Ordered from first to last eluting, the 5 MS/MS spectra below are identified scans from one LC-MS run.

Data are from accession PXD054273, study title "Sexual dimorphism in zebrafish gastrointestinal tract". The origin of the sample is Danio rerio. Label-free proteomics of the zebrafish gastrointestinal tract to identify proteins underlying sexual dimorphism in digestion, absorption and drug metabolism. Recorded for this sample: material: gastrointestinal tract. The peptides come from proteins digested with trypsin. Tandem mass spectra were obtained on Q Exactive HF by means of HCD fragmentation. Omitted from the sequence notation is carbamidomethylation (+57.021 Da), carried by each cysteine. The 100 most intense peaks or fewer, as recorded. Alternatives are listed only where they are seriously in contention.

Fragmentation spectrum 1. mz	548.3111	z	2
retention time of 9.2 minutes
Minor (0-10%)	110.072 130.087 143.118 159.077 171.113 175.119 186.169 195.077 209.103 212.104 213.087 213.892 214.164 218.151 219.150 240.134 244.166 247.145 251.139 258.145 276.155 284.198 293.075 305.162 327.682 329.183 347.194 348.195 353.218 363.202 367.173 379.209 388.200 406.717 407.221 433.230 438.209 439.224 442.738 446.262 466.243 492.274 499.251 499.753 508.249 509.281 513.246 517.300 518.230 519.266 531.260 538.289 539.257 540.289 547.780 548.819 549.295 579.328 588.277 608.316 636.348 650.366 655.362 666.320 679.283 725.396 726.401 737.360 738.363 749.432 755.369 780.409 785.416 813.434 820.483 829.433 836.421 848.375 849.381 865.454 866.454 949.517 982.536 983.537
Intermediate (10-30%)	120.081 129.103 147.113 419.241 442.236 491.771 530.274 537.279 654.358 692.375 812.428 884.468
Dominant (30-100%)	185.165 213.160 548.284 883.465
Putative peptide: LVASAHAVAEK
Est. probability: 0.99
Modified residues: none; Formula: C48H82N14O15; Explained intensity: 58%; From protein: 3'(2'),5'-bisphosphate nucleotidase 1 isoform X1 (bpnt1, A0ACD6B7E4); Protein's organism: Danio rerio; Residues whose order the peaks leave open: none
Peak identities: 110.072 imm H, 129.103 y1-H2O, 130.087 y1-NH3, 143.118 int VA-CO, 147.113 y1, 159.077 int AS, 171.113 int VA, 185.165 a2, 186.169 a2 M+1, 209.103 int AH, 213.160 b2, 214.164 b2 M+1, 258.145 y2-H2O, 276.155 y2, 284.198 b3, 327.682 y6++, 329.183 y3-H2O, 347.194 y3, 348.195 y3 M+1, 353.218 b4-H2O, 363.202 y7++, 367.173 int ASAH, 379.209 int AHAV, 406.717 y8++, 407.221 y8++ M+1, 433.230 y9-H2O++, 442.236 y9++, 442.738 y9++ M+1, 446.262 y4, 491.771 y10++, 492.274 y10++ M+1, 517.300 y5, 579.328 b6, 636.348 y6-H2O, 650.366 b7, 654.358 y6, 655.362 y6 M+1, 725.396 y7, 726.401 y7 M+1, 749.432 b8, 812.428 y8, 813.434 y8 M+1, 865.454 y9-H2O, 866.454 y9-H2O M+1, 883.465 y9, 884.468 y9 M+1, 949.517 b10, 982.536 y10, 983.537 y10 M+1

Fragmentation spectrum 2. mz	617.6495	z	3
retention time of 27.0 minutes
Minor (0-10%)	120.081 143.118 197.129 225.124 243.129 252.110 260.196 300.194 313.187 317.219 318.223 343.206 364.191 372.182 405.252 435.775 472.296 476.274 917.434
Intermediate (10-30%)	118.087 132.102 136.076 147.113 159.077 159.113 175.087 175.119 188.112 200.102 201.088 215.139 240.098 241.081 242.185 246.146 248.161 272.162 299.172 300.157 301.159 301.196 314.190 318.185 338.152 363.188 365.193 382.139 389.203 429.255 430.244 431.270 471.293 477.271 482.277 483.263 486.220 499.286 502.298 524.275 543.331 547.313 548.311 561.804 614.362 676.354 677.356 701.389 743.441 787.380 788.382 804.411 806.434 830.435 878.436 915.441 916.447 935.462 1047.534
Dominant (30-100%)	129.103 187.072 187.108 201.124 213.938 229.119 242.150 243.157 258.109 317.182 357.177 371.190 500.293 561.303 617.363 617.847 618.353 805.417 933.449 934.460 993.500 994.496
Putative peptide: HNLPLSSESGSQAISPAR
Est. probability: 0.90
Modified residues: none; Formula: C77H127N25O28; Explained intensity: 7%; From protein: pancreatic elastase II (ela2, F1Q5I4); Protein's organism: Danio rerio; Residues whose order the peaks leave open: H1-N2, P4-E8, S9-Q12, P16-A17
Peak identities: 175.119 y1, 252.110 b2, 272.162 y5++, 299.172 y6-NH3++, 343.206 y3, 365.193 b3, 430.244 y4, 543.331 y5, 614.362 y6, 878.436 b8
Looks chimeric with: DAIEQEAIDTK, charge 2, m/z 616.80; its peaks: 147.113 y1, 187.072 b2, 248.161 y2, 300.157 b3, 363.188 y3, 476.274 y4, 547.313 y5, 676.354 y6, 804.411 y7, 933.449 y8

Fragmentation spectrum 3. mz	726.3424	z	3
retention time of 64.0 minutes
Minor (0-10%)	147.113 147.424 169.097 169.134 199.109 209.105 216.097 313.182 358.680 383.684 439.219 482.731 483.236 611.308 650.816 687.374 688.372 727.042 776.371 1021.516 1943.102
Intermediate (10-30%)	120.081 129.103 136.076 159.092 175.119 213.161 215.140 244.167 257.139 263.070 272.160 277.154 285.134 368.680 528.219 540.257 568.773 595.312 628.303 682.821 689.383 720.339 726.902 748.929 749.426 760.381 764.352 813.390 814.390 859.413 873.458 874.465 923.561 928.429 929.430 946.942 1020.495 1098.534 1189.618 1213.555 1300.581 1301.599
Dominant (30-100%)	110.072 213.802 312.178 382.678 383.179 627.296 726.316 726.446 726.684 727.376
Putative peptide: KEFSASLGGSDTCVFCQKR
Est. probability: 0.90
Modified residues: only the fixed ones; Formula: C91H145N27O31S2; Explained intensity: 11%; From protein: [F-actin]-monooxygenase mical2b (mical2b, F1RA39); Protein's organism: Danio rerio; Residues whose order the peaks leave open: K1-S6, L7-G9, T12-V14, F15-K18
Peak identities: 120.081 imm F, 175.119 y1, 439.219 b9++, 540.257 b11++, 720.339 b14++, 764.352 y13++, 1098.534 y8, 1213.555 y9, 1300.581 y10

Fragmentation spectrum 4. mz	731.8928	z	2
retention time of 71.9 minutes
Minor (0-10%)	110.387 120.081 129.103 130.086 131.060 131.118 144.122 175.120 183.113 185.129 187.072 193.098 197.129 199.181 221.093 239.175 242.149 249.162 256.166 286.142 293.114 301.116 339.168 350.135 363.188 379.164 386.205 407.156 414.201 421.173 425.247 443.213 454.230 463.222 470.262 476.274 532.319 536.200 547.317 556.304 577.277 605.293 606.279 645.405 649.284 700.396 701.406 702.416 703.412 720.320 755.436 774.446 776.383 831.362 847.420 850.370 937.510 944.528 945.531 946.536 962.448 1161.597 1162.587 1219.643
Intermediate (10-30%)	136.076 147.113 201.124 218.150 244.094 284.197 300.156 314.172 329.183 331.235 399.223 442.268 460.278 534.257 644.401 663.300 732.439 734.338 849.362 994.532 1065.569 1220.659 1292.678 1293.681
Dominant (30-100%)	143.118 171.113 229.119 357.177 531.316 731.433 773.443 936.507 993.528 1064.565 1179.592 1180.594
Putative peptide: GIIDAGYEIAEIAK
Est. probability: 0.99
Modified residues: none; Formula: C66H107N15O22; Explained intensity: 70%; From protein: Chitinase, acidic.5 isoform X1 (chia.5, A0AC58IIG8); Protein's organism: Danio rerio; Residues whose order the peaks leave open: G1-I2
Peak identities: 129.103 y1-H2O, 130.086 y1-NH3, 136.076 imm Y, 143.118 a2, 144.122 a2 M+1, 147.113 y1, 171.113 b2, 185.129 int IA, 187.072 int DA, 193.098 int GY-CO, 201.124 y2-NH3, 218.150 y2, 221.093 int GY, 229.119 int ID, 244.094 int DAG, 284.197 b3, 293.114 int YE, 300.156 int IDA, 314.172 int EIA, 331.235 y3, 350.135 int GYE, 357.177 int IDAG, 399.223 b4, 407.156 int DAGY, 421.173 int AGYE, 442.268 y4-H2O, 443.213 int EIAE, 460.278 y4, 463.222 int GYEI, 470.262 b5, 531.316 y5, 532.319 y5 M+1, 644.401 y6, 645.405 y6 M+1, 755.436 y7-H2O, 773.443 y7, 774.446 y7 M+1, 936.507 y8, 937.510 y8 M+1, 993.528 y9, 994.532 y9 M+1, 1064.565 y10, 1065.569 y10 M+1, 1179.592 y11, 1180.594 y11 M+1, 1292.678 y12, 1293.681 y12 M+1

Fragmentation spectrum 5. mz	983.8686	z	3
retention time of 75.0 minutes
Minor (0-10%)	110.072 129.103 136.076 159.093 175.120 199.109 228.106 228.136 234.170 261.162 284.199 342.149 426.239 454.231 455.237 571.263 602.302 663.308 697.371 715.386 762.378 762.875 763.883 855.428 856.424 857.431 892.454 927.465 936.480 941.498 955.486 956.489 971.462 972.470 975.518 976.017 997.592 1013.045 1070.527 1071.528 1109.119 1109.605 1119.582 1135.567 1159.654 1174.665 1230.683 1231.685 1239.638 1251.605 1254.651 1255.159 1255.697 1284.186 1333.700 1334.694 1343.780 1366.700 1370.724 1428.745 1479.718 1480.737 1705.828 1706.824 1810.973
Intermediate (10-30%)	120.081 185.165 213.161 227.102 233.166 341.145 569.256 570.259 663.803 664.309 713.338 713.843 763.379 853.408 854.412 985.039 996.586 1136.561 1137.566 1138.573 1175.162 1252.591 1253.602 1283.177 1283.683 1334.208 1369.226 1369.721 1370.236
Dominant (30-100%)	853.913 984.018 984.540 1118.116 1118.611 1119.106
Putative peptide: IVATGCIPLTLGGDHTIAYPILQAVAER
Est. probability: 0.99
Modified residues: only the fixed ones; Formula: C132H217N35O39S; Explained intensity: 36%; From protein: Agmatinase, mitochondrial (agmat, Q08C97); Protein's organism: Danio rerio; Residues whose order the peaks leave open: I1-V2, G5-C6, P8-L9, T10-L11, G12-T16, P20-E27
Peak identities: 110.072 imm H, 136.076 imm Y, 175.120 y1, 185.165 a2, 213.161 b2, 228.136 int LGG, 284.199 b3, 602.302 b6, 697.371 b7-H2O, 715.386 b7, 996.586 y9, 997.592 y9 M+1, 1013.045 y19++, 1109.119 y21-H2O++, 1109.605 y21-NH3++, 1118.116 y21++, 1118.611 y21++ M+1, 1119.106 y21++ M+2, 1159.654 y10, 1174.665 y22++, 1175.162 y22++ M+1, 1230.683 y11, 1231.685 y11 M+1, 1283.177 y24++, 1283.683 y24++ M+1, 1284.186 y24++ M+2, 1333.700 y25++, 1334.208 y25++ M+1, 1343.780 y12, 1369.226 y26++, 1369.721 y26++ M+1, 1810.973 y17